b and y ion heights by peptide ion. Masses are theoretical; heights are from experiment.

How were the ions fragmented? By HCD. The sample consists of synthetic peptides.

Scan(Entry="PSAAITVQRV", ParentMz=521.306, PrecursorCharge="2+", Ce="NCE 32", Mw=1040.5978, peakList=[(185.092, 0.320, "b2"), (256.129, 0.360, "b3"), (274.187, 0.030, "y2"), (327.166, 0.470, "b4"), (402.246, 0.100, "y3"), (440.250, 0.090, "b5"), (462.767, 0.030, "b9^2+"), (501.314, 0.140, "y4"), (602.362, 0.830, "y5"), (715.446, 0.560, "y6"), (786.483, 0.510, "y7"), (857.520, 0.730, "y8"), (944.552, 1.000, "y9")])

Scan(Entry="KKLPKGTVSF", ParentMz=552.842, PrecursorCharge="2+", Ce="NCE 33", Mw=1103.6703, peakList=[(166.086, 0.420, "y1"), (253.118, 0.610, "y2"), (257.197, 0.230, "b2"), (370.281, 0.440, "b3"), (377.253, 0.040, "b7^2+"), (426.787, 0.130, "b8^2+"), (467.334, 0.040, "b4"), (470.303, 0.190, "b9^2+"), (488.795, 0.070, "y9^2+"), (510.256, 0.030, "y5"), (595.429, 0.050, "b5"), (638.351, 0.100, "y6"), (652.450, 0.030, "b6"), (735.404, 1.000, "y7"), (753.498, 0.080, "b7"), (848.488, 0.720, "y8"), (852.567, 0.330, "b8"), (939.599, 0.110, "b9"), (976.583, 0.340, "y9")])

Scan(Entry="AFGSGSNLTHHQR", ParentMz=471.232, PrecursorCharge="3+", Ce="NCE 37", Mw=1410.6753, peakList=[(175.119, 0.340, "y1"), (219.113, 0.280, "b2"), (276.134, 0.050, "b3"), (289.151, 0.150, "y4^2+"), (303.178, 0.490, "y2"), (339.675, 0.100, "y5^2+"), (396.217, 0.080, "y6^2+"), (440.236, 0.900, "y3"), (453.239, 0.090, "y7^2+"), (496.755, 0.140, "y8^2+"), (525.265, 0.220, "y9^2+"), (568.781, 0.200, "y10^2+"), (577.295, 0.820, "y4"), (597.292, 0.410, "y11^2+"), (678.343, 1.000, "y5"), (791.427, 0.370, "y6"), (905.470, 0.210, "y7"), (992.502, 0.060, "y8"), (1049.524, 0.080, "y9")])

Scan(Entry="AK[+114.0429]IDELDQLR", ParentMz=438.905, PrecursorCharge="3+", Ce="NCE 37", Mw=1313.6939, peakList=[(175.119, 0.380, "y1"), (288.203, 0.220, "y2"), (314.182, 0.140, "b2"), (416.262, 0.680, "y3"), (427.266, 0.080, "b3"), (514.256, 0.110, "b8^2+"), (531.289, 1.000, "y4"), (542.293, 0.070, "b4"), (644.373, 0.170, "y5"), (671.336, 0.110, "b5"), (773.415, 0.050, "y6"), (888.442, 0.060, "y7"), (1001.526, 0.010, "y8")])

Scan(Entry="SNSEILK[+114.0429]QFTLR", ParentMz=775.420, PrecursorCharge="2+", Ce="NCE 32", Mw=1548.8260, peakList=[(175.119, 0.150, "y1"), (202.082, 0.320, "b2"), (288.203, 0.110, "y2"), (289.114, 0.150, "b3"), (389.251, 0.210, "y3"), (418.157, 0.310, "b4"), (453.761, 0.040, "y6^2+"), (510.303, 0.090, "y7^2+"), (531.241, 0.130, "b5"), (536.319, 0.310, "y4"), (566.846, 0.060, "y8^2+"), (631.367, 0.030, "y9^2+"), (644.325, 0.040, "b6"), (664.378, 0.660, "y5"), (674.883, 0.050, "y10^2+"), (886.463, 0.030, "b7"), (906.516, 0.810, "y6"), (1019.600, 1.000, "y7"), (1132.684, 0.450, "y8"), (1261.726, 0.140, "y9"), (1348.758, 0.160, "y10")])